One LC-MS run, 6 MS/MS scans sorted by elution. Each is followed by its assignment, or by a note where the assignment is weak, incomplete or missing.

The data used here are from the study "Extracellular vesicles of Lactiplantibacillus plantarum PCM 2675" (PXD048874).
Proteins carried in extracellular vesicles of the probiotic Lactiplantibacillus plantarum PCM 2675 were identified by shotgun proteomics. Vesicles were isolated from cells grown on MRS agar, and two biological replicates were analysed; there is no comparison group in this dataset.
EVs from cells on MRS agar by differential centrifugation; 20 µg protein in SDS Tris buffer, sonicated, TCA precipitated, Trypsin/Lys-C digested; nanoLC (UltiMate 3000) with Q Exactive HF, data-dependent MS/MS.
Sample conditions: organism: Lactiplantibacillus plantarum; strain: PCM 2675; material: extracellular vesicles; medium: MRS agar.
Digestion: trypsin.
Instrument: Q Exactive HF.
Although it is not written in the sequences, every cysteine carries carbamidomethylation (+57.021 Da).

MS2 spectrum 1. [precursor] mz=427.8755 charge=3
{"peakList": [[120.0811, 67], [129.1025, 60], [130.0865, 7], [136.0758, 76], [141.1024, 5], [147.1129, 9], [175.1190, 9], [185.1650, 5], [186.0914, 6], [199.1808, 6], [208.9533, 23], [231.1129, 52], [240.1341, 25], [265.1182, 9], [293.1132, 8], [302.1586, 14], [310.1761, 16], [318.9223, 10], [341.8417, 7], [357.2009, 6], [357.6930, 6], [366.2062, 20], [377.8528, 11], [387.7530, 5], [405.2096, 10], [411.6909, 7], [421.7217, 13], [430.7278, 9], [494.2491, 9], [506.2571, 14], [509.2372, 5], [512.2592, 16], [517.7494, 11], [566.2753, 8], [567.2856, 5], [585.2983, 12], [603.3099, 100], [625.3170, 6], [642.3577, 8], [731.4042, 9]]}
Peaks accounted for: 147.1129 y1+ +K; 310.1761 y2+ +Y; 625.3170 y5+ +SVE; 517.7494 y9++; 566.2753 y10++ +P; 377.8528 y10+++; 129.1025 y1-H2O+; 130.0865 y1-NH3+; 509.2372 y9-NH3++; 120.0811 Imm-F; 136.0758 Imm-Y
Ranking:
  FPASNHSVEYK as its M+3 isotope, 65%
  none of these, 35%

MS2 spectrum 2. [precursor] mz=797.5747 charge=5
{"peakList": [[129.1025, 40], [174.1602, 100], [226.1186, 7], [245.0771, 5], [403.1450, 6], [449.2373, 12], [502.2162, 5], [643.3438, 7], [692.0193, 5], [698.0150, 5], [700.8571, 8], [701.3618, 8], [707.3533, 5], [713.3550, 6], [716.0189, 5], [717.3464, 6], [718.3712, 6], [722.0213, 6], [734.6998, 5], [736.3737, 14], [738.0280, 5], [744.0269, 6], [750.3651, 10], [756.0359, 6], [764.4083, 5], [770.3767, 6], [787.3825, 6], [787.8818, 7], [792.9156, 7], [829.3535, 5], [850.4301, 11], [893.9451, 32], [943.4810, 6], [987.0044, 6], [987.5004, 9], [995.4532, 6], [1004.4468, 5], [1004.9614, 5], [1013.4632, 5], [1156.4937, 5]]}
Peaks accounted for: 449.2373 y3+ +HHR; 643.3438 y11++; 700.8571 y12++ +D; 736.3737 y13++ +A; 792.9156 y14++ +I; 850.4301 y15++ +D; 893.9451 y16++ +S; 943.4810 y17++ +V; 987.0044 y18++ +S; 403.1450 b4+; 502.2162 b5+ +V; 829.3535 b15++; 701.3618 y12++ iso1; 987.5004 y18++ iso1
Ranking:
  ASDEVDSVM(+15.99)LVDHNEPQQSVSDIADVTVSHVVDHHR as its M+1 isotope, 80%
  none of these, 20%

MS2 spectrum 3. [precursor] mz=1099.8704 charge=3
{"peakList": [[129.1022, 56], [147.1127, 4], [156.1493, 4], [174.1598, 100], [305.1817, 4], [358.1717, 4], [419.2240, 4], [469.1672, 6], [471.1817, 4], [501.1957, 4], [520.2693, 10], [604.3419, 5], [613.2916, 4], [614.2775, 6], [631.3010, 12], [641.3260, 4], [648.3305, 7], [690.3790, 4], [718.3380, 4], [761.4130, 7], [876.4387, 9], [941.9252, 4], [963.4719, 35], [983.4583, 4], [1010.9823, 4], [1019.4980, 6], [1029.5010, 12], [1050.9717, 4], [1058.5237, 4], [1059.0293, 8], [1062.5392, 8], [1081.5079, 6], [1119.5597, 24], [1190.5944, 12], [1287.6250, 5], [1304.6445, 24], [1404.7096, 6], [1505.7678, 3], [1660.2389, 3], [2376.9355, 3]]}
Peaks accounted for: 147.1127 y1+ +K; 305.1817 y3+ +SA; 419.2240 y4+ +N; 520.2693 y5+ +T; 648.3305 y6+ +Q; 761.4130 y7+ +L; 876.4387 y8+ +D; 963.4719 y9+ +S; 1062.5392 y10+ +V; 1119.5597 y11+ +G; 1190.5944 y12+ +A; 1304.6445 y13+ +N; 631.3010 b6+; 718.3380 b7+ +S; 129.1022 y1-H2O+; 1287.6250 y13-NH3+; 501.1957 b5-NH3+; 613.2916 b6-H2O+; 614.2775 b6-NH3+; 358.1717 int(TGAQ)
Ranking:
  SNTTNLSSSVNDLTTGAQTVNAGVSDLQTNSAK as its M+2 isotope, 90%
Modifications: none | Formula: C132H223N41O57

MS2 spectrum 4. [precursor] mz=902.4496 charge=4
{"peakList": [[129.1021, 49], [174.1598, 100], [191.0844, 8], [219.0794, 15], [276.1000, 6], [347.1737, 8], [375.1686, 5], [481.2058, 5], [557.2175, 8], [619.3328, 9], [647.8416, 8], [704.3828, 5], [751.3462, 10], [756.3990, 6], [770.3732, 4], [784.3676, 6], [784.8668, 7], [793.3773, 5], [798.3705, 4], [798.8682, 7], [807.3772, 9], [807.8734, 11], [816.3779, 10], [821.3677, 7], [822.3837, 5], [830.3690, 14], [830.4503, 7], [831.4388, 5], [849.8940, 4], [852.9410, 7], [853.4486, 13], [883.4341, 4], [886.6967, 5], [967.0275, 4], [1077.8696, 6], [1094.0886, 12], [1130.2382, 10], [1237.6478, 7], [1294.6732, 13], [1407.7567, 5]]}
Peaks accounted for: 756.3990 y7+; 1237.6478 y12+; 1294.6732 y13+ +G; 647.8416 y13++; 1407.7567 y14+ +I; 704.3828 y14++; 1094.0886 y22++; 1077.8696 y31+++; 219.0794 b2+ +M(+15.99)A; 276.1000 b3+ +G; 375.1686 b4+ +V; 129.1021 y1-H2O+; 191.0844 a2+; 347.1737 a4+
Ranking:
  M(+15.99)AGVADDEDEELKPGTPVSLQIGPDGIVHSINASK as its M+1 isotope, 90%
Modifications: oxidation on M1 | Formula: C153H249N41O57S

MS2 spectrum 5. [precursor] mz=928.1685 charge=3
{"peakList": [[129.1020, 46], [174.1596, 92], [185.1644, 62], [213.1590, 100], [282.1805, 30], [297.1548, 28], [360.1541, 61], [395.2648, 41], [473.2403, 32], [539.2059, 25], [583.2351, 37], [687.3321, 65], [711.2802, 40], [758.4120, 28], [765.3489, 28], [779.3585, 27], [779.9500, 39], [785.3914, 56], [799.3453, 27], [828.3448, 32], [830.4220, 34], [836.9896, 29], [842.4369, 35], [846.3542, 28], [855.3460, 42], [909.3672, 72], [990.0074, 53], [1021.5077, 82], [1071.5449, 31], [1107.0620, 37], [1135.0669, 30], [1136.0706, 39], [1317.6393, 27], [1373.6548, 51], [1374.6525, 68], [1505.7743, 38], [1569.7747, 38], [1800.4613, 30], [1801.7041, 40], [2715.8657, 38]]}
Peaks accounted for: 1373.6548 y12+; 687.3321 y12++; 1569.7747 y14+ +PV; 785.3914 y14++; 1021.5077 y18++; 1135.0669 y21++ +GAV; 213.1590 b2+ +LV; 1505.7743 y14-CH4SO+; 395.2648 b4-H2O+; 185.1644 a2+; 360.1541 int(PFD); 473.2403 int(PFDL); 1374.6525 y12+ iso1
Ranking:
  LVLSVGAVPFDLPVPGHDLANIYAM(+15.99)R as its M+2 isotope, 60%
  none of these, 40%

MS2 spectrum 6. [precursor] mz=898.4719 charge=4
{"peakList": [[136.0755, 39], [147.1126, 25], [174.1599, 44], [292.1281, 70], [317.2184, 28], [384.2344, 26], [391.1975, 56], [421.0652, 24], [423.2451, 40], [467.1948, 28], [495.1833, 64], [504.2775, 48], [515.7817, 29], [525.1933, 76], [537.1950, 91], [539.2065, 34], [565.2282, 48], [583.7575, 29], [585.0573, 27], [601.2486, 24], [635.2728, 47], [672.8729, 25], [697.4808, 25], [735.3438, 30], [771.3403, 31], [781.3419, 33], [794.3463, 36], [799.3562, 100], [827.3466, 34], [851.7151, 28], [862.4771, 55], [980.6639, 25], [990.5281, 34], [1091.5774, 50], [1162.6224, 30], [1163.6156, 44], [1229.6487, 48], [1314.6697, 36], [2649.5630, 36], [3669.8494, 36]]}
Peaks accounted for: 147.1126 y1+ +K; 317.2184 y3+ +GI; 862.4771 y8+; 990.5281 y9+ +Q; 1091.5774 y10+ +T; 1162.6224 y11+ +A; 292.1281 b2+ +YQ; 391.1975 b3+ +V; 504.2775 b4+ +L; 1229.6487 b12+; 136.0755 Imm-Y; 1163.6156 y11+ iso1
Ranking:
  YQVLPSVTAAQAILESGWGQSQLATQGNNLFGIK as its M+1 isotope, 90%
Modifications: none | Formula: C161H253N43O50